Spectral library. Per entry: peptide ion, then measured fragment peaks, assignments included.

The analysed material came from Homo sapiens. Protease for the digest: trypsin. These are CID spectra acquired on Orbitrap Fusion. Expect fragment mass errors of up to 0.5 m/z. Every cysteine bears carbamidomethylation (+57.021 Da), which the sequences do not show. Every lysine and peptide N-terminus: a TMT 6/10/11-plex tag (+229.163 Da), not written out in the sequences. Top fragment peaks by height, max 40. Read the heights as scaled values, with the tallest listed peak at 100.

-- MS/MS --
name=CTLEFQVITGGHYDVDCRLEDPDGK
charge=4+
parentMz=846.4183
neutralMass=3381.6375
Product m/z;intensity;annotation
433.3;18;y2
554.4;7;
645.3;46;y4
646.4;8;y4 M+1
660.3;44;y9++
674.4;12;
721.8;7;y17+++
733.4;32;b4
759.4;6;y18+++
760.3;5;
766.9;5;y11++
787.1;10;b12++
792.5;5;y19+++
810.8;6;
824.6;16;y12++
826.0;5;
828.3;6;
830.1;8;
868.3;5;b13++
875.1;8;
880.4;5;b5
905.5;5;
906.1;5;y13++
907.2;6;
913.5;100;b21+++
974.2;6;
975.5;6;b15++
984.1;15;
1002.9;14;y15++
1008.3;11;b6
1031.1;8;
1031.7;10;y16++
1032.7;24;
1033.4;18;b16++
1081.5;9;
1082.4;18;y17++
1107.3;8;
1138.2;6;
1138.9;5;
1220.4;5;
Match probability: 99%

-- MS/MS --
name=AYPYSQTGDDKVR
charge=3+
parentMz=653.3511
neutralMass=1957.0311
Product m/z;intensity;annotation
230.5;12;
301.5;14;b1
316.6;31;y3++
374.1;36;y4++
376.5;26;
377.6;13;
414.1;15;
415.4;11;
464.6;52;b2
472.0;26;
473.4;38;
505.6;24;
506.5;18;
507.6;20;
508.8;20;
558.1;10;
566.1;39;
574.8;15;y8++
618.2;13;y9++
623.3;10;
625.8;14;
632.0;36;
635.6;11;
638.8;23;
641.6;14;
667.4;13;
724.5;17;b4
746.2;12;
748.3;69;y11++
791.5;12;
829.7;35;y12++
843.0;14;b11++
864.6;12;
865.4;10;
891.9;20;
893.1;32;
900.9;86;
902.4;100;
1212.3;14;
1327.4;12;
Match probability: 99%

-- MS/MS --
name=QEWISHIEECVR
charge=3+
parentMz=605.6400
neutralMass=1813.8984
Product m/z;intensity;annotation
376.4;28;
377.4;12;
472.0;29;y7++
477.1;14;
483.2;16;
487.5;29;
491.9;38;
496.9;48;b6-H2O++
506.0;60;b6++
515.4;21;y8++
541.5;12;
546.8;17;
562.3;21;b7++
563.3;26;y4 or y9-NH3++
570.6;12;
583.7;19;
585.0;17;
587.5;16;
590.9;12;
593.8;21;
596.7;32;
627.2;18;b8++
660.3;13;
673.3;30;b3
674.4;13;b3 M+1
692.3;100;y5
705.3;12;
719.9;20;
730.8;36;
738.6;13;
786.3;35;b4
795.2;15;
805.3;64;y6
806.4;11;y6 M+1
829.1;20;
834.5;16;
855.3;17;b5-H2O
873.3;40;b5
874.6;11;
942.5;15;y7
Match probability: 99%